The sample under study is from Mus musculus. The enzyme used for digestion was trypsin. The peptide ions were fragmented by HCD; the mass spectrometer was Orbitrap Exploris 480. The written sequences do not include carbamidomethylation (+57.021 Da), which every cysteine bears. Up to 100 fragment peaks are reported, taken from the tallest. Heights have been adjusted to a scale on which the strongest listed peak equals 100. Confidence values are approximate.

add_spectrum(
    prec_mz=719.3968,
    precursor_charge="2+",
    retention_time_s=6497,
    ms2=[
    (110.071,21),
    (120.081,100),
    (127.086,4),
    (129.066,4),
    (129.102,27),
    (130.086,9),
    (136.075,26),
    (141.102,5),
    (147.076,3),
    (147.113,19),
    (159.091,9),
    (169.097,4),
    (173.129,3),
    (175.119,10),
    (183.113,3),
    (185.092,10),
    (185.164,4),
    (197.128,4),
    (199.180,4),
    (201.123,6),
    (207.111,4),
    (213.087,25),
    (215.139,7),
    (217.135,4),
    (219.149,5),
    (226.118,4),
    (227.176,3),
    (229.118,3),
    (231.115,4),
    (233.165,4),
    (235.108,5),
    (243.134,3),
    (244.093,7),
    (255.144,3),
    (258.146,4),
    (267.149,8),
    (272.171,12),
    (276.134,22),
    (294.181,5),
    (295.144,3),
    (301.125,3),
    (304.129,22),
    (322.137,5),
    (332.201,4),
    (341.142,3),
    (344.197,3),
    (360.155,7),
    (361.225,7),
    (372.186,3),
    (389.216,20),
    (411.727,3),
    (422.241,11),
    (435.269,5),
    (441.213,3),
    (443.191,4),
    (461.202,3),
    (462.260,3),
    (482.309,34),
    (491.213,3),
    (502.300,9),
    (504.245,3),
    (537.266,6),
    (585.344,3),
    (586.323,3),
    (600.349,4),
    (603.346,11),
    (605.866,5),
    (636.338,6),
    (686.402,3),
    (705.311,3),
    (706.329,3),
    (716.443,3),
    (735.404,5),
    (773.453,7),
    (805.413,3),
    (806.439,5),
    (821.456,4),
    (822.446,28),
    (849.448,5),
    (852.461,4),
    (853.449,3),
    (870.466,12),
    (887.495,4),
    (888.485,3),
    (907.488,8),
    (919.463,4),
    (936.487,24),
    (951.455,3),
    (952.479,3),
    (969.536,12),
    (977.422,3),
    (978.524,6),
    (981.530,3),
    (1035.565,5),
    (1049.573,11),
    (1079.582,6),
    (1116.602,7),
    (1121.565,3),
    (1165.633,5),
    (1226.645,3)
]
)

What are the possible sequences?
- AGFLINPQDPIPR	99%

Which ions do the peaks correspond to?
* 120.081 = imm. F
* 482.309 = y4
* 822.446 = y7
* 936.487 = y8
* 276.134 = b3
* 389.216 = b4
* 272.171 = y2
* 1049.573 = y9
* 175.119 = y1
* 502.300 = b5
* 361.225 = a4
* 919.463 = y8-NH3
* 129.066 = b2
* 255.144 = y2-NH3
* 805.413 = y7-NH3
* 411.727 = y7++

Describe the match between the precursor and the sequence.
That is an error of +1.0 ppm, since the calculated m/z is 719.3961.

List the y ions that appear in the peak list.
y1, y2, y4, y7, y8 and y9.